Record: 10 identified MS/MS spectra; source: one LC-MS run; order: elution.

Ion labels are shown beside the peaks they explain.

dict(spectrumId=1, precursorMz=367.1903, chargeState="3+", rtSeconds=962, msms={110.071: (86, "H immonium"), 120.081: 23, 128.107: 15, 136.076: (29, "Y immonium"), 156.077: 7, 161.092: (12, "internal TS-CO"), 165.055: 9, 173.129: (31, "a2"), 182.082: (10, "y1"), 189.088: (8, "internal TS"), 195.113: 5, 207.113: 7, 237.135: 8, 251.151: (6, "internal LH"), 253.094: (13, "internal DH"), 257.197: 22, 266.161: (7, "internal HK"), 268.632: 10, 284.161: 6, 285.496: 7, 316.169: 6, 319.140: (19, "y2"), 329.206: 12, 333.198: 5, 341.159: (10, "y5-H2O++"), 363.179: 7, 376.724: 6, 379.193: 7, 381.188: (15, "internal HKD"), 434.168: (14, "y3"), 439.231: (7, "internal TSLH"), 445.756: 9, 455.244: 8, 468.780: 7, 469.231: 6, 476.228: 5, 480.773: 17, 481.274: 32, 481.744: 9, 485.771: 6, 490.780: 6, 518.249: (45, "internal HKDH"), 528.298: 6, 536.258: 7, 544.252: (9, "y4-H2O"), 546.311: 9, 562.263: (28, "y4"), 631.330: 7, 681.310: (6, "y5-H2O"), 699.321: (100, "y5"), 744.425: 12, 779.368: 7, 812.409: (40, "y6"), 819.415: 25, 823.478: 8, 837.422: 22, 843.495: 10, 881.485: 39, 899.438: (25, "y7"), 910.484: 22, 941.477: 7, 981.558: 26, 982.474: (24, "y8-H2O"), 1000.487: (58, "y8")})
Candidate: VTSLHKDHY
Posterior probability: 99%

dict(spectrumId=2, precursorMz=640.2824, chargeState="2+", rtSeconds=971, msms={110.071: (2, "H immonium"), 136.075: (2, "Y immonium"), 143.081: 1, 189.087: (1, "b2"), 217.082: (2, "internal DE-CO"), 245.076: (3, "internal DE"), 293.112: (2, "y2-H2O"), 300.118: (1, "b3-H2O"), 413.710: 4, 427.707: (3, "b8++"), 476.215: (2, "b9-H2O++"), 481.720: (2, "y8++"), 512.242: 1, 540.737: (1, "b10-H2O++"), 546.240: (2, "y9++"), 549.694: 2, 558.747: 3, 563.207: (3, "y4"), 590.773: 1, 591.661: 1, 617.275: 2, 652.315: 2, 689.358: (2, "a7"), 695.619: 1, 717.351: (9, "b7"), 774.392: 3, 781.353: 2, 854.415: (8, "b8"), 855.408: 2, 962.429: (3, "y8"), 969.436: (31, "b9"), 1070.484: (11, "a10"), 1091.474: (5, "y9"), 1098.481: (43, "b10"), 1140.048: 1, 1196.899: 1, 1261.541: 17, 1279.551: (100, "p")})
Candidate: STEARTAHDEY
Posterior probability: 99%

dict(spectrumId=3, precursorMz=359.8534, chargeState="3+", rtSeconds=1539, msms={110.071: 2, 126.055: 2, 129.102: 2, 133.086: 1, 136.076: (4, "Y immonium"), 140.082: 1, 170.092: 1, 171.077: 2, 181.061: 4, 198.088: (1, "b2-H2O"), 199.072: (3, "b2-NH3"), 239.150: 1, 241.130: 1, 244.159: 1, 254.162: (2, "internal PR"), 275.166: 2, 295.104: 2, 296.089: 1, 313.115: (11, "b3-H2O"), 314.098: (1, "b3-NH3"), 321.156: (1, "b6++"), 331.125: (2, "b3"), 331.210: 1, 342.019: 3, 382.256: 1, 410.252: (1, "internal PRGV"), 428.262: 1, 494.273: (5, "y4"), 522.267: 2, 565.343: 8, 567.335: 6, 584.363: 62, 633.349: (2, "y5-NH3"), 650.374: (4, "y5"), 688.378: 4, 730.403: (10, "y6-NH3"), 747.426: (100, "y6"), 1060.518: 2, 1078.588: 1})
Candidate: QSDPRGVRY
Posterior probability: 99%

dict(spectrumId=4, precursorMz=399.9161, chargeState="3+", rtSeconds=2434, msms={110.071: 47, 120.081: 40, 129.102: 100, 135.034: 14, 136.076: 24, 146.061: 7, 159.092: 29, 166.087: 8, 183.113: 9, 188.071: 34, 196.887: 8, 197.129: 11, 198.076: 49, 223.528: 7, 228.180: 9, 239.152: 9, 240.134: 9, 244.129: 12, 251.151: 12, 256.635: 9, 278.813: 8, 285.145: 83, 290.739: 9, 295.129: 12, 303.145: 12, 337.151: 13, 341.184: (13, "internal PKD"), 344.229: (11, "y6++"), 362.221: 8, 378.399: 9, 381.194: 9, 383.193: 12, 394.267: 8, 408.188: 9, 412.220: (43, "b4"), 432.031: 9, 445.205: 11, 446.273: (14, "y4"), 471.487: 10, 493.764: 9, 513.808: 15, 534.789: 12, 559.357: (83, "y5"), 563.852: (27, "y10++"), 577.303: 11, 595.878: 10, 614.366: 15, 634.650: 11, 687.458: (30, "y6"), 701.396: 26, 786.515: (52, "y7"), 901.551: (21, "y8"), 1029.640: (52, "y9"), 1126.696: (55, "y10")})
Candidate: APKDVKIRISA
Posterior probability: 99%

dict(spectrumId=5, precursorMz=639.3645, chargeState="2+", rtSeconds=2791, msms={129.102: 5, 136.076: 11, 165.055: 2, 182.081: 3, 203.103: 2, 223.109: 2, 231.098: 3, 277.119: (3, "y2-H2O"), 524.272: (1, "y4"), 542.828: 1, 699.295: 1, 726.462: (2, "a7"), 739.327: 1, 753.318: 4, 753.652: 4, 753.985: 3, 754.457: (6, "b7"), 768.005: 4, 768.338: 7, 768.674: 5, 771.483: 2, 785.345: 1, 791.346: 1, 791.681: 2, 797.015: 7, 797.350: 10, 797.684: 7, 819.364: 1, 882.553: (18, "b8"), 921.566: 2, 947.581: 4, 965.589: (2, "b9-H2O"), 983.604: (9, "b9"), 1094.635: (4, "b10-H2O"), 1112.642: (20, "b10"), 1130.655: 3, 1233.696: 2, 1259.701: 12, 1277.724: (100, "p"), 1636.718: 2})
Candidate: KAVRDALKTEF
Posterior probability: 90%

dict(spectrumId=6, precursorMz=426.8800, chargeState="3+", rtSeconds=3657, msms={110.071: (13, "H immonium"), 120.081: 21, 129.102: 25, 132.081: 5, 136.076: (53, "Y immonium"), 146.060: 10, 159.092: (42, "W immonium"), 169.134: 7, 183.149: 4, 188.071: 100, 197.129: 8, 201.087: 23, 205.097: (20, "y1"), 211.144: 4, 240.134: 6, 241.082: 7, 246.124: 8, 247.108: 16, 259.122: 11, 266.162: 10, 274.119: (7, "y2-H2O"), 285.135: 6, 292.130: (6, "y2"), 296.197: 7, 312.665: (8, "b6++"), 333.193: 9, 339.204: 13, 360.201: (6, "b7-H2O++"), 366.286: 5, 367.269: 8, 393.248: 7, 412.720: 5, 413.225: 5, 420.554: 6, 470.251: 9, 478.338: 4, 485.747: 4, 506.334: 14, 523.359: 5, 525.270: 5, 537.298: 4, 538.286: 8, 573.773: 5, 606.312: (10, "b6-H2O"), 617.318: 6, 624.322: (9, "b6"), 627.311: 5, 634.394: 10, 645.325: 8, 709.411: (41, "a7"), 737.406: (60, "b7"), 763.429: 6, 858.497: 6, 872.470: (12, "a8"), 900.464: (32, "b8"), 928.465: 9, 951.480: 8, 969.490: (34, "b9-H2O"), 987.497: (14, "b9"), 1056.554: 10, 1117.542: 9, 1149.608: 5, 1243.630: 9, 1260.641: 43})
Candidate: HTRAASIYSSW
Posterior probability: 99%

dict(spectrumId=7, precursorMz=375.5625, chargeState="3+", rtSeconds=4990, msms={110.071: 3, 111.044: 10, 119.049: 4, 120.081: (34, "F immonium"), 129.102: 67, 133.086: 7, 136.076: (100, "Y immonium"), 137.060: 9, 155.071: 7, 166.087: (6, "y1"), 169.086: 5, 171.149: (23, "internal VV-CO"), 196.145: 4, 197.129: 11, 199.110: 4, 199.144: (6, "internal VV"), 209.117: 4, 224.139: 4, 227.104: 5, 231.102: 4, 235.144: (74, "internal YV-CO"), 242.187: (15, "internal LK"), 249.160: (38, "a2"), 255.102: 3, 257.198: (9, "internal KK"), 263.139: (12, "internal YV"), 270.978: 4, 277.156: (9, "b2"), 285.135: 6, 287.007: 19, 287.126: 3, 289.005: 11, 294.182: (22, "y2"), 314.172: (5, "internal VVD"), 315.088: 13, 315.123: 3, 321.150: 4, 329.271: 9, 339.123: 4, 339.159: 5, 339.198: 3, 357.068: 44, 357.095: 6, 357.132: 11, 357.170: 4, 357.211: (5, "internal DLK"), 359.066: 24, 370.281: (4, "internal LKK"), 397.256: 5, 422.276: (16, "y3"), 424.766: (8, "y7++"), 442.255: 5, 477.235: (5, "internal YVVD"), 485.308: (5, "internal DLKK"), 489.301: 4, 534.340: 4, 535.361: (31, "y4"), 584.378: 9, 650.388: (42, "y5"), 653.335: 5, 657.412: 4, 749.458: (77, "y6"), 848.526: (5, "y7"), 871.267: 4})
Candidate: LYVVDLKKF
Posterior probability: 99%

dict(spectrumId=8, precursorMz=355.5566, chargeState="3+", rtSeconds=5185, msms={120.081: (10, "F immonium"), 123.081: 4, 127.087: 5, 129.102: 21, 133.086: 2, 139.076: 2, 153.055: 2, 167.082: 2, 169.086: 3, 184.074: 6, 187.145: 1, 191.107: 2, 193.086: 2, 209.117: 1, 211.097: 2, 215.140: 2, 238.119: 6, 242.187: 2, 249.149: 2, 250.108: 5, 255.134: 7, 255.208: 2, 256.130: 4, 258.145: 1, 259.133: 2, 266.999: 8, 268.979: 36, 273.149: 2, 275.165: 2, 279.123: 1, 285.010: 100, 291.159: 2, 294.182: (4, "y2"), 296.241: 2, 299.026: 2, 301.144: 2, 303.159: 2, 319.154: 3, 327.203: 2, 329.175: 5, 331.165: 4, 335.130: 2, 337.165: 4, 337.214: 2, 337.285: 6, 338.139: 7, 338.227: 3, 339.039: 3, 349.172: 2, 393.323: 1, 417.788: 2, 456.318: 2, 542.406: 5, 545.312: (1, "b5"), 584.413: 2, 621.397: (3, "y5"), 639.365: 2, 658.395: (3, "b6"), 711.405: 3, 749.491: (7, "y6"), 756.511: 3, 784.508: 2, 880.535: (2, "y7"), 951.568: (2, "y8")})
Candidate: IAMKTLLKF
Posterior probability: 90%

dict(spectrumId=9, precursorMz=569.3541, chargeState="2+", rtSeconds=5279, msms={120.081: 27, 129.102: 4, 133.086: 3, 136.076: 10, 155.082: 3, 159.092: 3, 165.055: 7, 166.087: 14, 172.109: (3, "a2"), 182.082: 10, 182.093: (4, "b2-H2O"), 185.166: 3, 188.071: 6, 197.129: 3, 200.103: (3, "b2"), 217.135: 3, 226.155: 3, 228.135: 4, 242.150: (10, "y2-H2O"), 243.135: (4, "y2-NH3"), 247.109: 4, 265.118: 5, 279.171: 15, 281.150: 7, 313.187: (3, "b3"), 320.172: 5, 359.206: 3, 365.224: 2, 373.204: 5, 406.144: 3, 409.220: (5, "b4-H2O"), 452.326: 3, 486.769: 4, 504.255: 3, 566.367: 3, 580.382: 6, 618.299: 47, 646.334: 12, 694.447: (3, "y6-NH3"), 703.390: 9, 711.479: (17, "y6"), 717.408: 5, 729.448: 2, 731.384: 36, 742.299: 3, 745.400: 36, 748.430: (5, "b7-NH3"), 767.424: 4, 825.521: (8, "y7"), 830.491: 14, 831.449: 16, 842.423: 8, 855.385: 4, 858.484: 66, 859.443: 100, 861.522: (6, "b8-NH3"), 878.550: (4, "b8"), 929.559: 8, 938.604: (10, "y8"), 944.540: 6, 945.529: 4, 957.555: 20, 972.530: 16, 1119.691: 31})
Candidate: QAINPKLLQL
Posterior probability: 90%
Probable co-eluting peptide: RYPSNLQLF [z=2] - y1 166.087, y2 279.171, b2 320.172, b4 504.255, b5 618.299, b6 731.384, b7 859.443, b8 972.530

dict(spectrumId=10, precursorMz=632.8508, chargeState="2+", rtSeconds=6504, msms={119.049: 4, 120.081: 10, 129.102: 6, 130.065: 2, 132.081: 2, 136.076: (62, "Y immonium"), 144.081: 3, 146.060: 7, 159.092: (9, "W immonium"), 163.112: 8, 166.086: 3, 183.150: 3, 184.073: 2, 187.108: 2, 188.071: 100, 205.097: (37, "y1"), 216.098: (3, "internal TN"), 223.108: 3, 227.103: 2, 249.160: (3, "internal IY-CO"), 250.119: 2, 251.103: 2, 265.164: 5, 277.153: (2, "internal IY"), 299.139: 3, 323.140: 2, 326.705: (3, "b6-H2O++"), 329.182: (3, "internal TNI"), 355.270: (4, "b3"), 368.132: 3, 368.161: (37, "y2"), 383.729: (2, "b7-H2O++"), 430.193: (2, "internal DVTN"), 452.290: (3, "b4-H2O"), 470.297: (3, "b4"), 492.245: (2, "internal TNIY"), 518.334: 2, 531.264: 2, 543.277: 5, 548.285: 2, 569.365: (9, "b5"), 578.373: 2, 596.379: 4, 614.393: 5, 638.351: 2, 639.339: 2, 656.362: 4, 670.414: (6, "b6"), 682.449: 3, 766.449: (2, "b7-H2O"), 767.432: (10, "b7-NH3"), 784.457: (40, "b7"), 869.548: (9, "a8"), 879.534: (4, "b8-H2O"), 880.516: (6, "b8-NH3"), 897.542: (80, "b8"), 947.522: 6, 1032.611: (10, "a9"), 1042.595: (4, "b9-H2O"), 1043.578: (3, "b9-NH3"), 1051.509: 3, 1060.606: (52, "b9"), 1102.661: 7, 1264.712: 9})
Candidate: KLIDVTNIYW
Posterior probability: 99%

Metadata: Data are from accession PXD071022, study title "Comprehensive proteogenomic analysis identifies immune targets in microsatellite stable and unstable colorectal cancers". The sample originates from Homo sapiens. Experimental condition: material: primary tumor tissue (colon); clinical group: colorectal adenocarcinoma; extract: HLA class I peptides (W6/32 immunoprecipitation). Note that the peptides were measured with no protease digestion. Measurements were performed with Orbitrap Ascend as the instrument.